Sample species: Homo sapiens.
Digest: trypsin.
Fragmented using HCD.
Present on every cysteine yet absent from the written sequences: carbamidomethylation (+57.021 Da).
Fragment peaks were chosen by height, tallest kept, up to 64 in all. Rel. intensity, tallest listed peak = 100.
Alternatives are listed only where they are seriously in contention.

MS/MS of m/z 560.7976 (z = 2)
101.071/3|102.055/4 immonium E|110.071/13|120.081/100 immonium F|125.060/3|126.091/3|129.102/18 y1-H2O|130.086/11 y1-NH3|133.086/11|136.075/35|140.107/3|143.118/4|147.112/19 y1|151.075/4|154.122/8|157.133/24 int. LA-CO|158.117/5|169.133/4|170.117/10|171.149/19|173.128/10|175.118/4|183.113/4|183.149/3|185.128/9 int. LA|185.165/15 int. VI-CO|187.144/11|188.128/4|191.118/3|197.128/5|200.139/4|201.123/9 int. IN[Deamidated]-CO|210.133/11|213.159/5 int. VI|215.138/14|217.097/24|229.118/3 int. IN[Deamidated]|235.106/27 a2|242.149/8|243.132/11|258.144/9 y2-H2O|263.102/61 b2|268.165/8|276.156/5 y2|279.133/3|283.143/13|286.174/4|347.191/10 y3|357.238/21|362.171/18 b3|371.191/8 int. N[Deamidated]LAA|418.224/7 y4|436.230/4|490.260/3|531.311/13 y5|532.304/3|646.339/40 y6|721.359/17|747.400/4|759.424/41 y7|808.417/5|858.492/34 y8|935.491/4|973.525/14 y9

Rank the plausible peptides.
FDVIN[Deamidated]LAAEK
Assignment confidence: secure, 99%
Other contenders: -

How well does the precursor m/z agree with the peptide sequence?
Since the calculated m/z is 560.7979, the error works out to -0.5 ppm.

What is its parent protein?
5'-AMP-activated protein kinase subunit gamma-1 (PRKAG1, P54619), residues 244 to 253; the same sequence is also encoded elsewhere (other genes: 1).